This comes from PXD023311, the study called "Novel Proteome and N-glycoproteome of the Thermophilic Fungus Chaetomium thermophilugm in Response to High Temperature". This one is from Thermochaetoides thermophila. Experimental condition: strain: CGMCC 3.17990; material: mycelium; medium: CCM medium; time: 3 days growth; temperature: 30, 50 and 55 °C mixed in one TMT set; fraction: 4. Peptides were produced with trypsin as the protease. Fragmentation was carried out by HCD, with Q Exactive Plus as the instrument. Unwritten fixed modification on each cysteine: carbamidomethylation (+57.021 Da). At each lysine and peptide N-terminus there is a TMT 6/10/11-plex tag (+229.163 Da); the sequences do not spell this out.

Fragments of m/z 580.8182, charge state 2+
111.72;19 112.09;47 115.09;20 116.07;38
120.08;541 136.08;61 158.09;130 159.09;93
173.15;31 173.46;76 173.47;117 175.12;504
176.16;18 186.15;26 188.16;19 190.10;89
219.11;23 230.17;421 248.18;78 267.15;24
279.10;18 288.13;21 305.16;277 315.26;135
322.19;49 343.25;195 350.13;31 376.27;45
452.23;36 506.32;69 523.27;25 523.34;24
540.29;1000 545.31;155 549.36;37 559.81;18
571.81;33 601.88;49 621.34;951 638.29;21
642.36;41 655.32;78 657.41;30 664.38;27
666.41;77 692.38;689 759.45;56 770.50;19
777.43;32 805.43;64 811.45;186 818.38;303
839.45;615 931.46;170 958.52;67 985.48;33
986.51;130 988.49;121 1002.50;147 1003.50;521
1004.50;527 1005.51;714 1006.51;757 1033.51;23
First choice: LYDAFFR, probability 99%
Modified residues: only the fixed ones
Calculated monoisotopic mass: 1159.6229 Da
Mass error: -0.9 ppm
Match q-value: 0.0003
Protein match: PSP proline-rich domain-containing protein (CTHT_0006280, G0RYD3)
Location: 250-256
Organism: Chaetomium thermophilum
Neutral mass: 1159.622 Da
Residues whose order the peaks leave open: none
Fragment annotation: 175.12 [y1], 322.19 [y2], 540.29 [y4], 655.32 [y5], 818.38 [y6], 343.25 [b1], 506.32 [b2], 621.34 [b3], 692.38 [b4], 839.45 [b5], 986.51 [b6], 158.09 [y1-NH3], 305.16 [y2-NH3], 452.23 [y3-NH3], 523.27 [y4-NH3], 638.29 [y5-NH3], 315.26 [a1], 664.38 [a4], 811.45 [a5], 958.52 [a6], 571.81 [precursor-H2O++], 219.11 [AF internal], 279.10 [YD internal], 350.13 [YDA internal], 112.09 [imm(R-NH3)], 120.08 [imm(F)], 136.08 [imm(Y)], 230.17 [intact tag]